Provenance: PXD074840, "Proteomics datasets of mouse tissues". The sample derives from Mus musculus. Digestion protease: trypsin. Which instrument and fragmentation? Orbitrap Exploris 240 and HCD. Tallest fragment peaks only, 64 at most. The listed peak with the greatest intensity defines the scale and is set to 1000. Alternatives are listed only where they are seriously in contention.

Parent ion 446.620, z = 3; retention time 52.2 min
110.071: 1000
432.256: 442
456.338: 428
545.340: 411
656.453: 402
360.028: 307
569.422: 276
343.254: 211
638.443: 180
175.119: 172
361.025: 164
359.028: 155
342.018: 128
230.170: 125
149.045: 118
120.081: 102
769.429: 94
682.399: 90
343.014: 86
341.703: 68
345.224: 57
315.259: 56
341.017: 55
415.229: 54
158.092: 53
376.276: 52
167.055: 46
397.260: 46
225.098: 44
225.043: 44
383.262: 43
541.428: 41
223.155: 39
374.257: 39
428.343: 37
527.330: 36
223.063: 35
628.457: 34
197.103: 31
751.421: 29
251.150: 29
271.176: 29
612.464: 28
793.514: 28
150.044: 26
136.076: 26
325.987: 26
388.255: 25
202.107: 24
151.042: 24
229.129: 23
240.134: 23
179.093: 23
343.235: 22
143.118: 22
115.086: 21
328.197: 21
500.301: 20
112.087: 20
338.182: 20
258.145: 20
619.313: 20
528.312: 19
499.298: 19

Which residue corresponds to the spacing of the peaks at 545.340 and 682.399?
The difference is 137.059, which corresponds to histidine (H), residue mass 137.059.

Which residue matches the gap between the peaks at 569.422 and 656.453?
Gap: 87.031 | Match: serine (S) | Residue mass: 87.032

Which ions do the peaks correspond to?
{"y1": 175.12, "y3": 345.22, "y4": 432.26, "y5": 545.34, "y6": 682.40, "y6(2+)": 341.70, "y7": 769.43, "b1": 343.25, "b2": 456.34, "b3": 569.42, "b4": 656.45, "b5": 793.51, "b5(2+)": 397.26, "y1-17": 158.09, "y2-17": 271.18, "y3-17": 328.20, "y4-17": 415.23, "y5-18": 527.33, "y5-17": 528.31, "y7-18": 751.42, "b4-18": 638.44, "b5-18(2+)": 388.26, "a1": 315.26, "a2": 428.34, "a3": 541.43, "a4": 628.46, "int. SH-28": 197.10, "int. HL-28": 223.16, "int. SH": 225.10, "int. LSG-18": 240.13, "int. HL": 251.15, "int. LSG": 258.15, "int. ISH": 338.18, "imm. H": 110.07, "imm. R-17": 112.09, "tag ion": 230.17}

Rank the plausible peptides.
- [TMT6plex]-LLISHLSGIR | firm, 99%